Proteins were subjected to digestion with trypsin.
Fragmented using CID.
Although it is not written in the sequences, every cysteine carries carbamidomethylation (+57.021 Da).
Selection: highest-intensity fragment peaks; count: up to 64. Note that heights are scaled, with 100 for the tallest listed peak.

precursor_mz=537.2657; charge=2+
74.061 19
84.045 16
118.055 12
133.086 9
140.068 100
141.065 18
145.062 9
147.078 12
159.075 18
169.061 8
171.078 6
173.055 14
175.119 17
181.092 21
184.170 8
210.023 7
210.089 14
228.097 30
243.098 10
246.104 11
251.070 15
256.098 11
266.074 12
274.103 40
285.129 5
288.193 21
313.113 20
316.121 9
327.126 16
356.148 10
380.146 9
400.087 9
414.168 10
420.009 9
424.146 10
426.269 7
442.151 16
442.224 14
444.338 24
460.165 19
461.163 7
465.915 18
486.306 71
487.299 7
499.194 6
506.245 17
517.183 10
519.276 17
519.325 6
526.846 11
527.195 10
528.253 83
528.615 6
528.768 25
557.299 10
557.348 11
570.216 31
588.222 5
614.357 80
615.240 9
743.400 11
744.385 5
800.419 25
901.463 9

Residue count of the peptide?
It has 11 residues.

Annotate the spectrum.
| m/z | ion |
|---|---|
| 175.119 | y1 +R |
| 486.306 | y4 +PTI |
| 557.348 | y5 +A |
| 614.357 | y6 +G |
| 743.400 | y7 +E |
| 800.419 | y8 +G |
| 901.463 | y9 +T |
| 173.055 | b2 +DG |
| 274.103 | b3 +T |
| 460.165 | b5 +GE |
| 517.183 | b6 +G |
| 588.222 | b7 +A |
| 313.113 | b4-H2O |
| 442.151 | b5-H2O |
| 570.216 | b7-H2O |
| 145.062 | a2 |
| 246.104 | a3 |
| 528.253 | precursor-H2O++ |
| 141.065 | internal-GT-H2O |
| 159.075 | internal-GT |
| 74.061 | Imm-T |
| 84.045 | Imm-E-H2O |

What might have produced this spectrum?
DGTGEGAPTIR (prob. 0.99)

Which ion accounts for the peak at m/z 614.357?
The ion observed at m/z 614.357 is y6. It represents the last 6 residues (GAPTIR), charge 1+.